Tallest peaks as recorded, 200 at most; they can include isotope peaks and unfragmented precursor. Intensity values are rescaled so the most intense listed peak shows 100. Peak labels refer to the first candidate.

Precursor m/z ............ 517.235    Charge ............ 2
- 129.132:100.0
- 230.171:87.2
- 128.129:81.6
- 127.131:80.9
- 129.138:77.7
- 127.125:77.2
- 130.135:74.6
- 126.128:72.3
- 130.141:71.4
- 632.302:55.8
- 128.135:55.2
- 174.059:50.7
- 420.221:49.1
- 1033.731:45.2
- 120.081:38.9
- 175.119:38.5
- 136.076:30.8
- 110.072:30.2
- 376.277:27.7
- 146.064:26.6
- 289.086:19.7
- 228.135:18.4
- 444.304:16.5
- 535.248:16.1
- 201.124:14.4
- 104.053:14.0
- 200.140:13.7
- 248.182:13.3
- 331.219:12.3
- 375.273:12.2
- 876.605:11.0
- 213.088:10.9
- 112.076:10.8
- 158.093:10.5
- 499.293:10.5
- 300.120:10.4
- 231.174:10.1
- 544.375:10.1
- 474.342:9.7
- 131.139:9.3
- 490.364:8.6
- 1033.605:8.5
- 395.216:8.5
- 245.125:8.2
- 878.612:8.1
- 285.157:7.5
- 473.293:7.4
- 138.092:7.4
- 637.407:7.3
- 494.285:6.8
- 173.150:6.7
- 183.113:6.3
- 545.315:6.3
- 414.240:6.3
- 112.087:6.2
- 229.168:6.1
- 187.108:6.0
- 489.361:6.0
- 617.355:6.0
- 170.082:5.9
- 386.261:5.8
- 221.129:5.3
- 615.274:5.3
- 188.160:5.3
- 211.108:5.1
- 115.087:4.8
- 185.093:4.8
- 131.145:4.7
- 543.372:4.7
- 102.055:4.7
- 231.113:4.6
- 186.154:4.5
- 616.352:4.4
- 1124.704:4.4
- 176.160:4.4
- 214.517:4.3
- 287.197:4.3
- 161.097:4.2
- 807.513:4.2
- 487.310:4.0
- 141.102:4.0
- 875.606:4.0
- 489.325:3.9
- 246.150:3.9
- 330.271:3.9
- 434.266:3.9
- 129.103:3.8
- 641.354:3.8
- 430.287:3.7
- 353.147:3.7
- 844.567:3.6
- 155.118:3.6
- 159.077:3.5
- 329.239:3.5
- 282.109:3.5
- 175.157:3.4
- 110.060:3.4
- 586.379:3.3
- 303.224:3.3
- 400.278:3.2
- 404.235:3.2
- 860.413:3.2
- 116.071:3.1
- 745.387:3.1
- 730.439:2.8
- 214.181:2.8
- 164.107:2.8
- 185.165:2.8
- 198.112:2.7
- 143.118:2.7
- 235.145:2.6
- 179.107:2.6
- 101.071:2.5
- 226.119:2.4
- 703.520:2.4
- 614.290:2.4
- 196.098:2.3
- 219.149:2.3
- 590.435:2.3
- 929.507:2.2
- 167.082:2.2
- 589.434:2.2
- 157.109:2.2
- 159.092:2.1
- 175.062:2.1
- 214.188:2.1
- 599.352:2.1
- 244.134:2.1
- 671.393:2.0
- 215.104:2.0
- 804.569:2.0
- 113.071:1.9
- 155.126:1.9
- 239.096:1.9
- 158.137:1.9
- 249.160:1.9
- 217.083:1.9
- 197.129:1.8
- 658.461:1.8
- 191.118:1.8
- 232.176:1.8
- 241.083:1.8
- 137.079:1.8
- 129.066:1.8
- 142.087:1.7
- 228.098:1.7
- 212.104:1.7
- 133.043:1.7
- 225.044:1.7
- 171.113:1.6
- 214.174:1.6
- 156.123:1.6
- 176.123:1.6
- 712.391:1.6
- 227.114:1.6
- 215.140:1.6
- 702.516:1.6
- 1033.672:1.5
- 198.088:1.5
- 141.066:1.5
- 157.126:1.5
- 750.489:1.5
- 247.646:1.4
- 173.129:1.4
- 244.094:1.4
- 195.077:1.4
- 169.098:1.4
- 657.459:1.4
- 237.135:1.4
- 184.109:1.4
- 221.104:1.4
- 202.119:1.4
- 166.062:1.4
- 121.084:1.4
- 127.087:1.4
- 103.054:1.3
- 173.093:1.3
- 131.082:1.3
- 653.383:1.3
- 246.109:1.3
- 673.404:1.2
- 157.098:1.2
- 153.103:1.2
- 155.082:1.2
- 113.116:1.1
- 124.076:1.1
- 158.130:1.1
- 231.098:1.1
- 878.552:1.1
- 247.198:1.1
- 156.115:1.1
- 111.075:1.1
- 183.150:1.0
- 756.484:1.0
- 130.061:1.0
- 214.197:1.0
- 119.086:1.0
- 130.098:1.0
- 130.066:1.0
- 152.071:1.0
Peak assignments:
| m/z | ion |
|---|---|
| 175.12 | y1 |
| 420.22 | y4 |
| 535.25 | y5 |
| 632.30 | y6 |
| 745.39 | y7 |
| 860.41 | y8 |
| 174.06 | b1 |
| 289.09 | b2 |
| 157.11 | y1-H2O |
| 158.09 | y1-NH3 |
| 245.13 | y2-NH3 |
| 614.29 | y6-H2O |
| 615.27 | y6-NH3 |
| 146.06 | a1 |
| 228.10 | int(SAS-H2O) |
| 246.11 | int(SAS) |
| 282.11 | int(PDS-H2O) |
| 300.12 | int(PDS) |
| 104.05 | imm M |
| 112.09 | imm R-NH3 |
| 126.13 | reporter ion |
| 127.13 | reporter ion |
| 127.13 | reporter ion |
| 128.13 | reporter ion |
| 128.14 | reporter ion |
| 129.13 | reporter ion |
| 129.14 | reporter ion |
| 130.14 | reporter ion |
| 130.14 | reporter ion |
| 131.14 | reporter ion |
| 131.15 | reporter ion |
| 175.06 | b1 isotope |
| 176.12 | y1 isotope |
Putative peptide: [+42.0106]-MDLPDSASR - 99%
Mods: acetylation on the N-terminus
Intensity explained: 54%
Bonds covered: 6 of 8
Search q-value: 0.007
Residues the ladder does not order: S6-S8

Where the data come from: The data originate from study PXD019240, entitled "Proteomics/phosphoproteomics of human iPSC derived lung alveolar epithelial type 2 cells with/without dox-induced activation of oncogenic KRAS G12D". The sample analysed here came from Homo sapiens. enzyme=trypsin. Spectra from Q Exactive HF-X. The software merged each recognised isotope cluster into one peak at charge 1.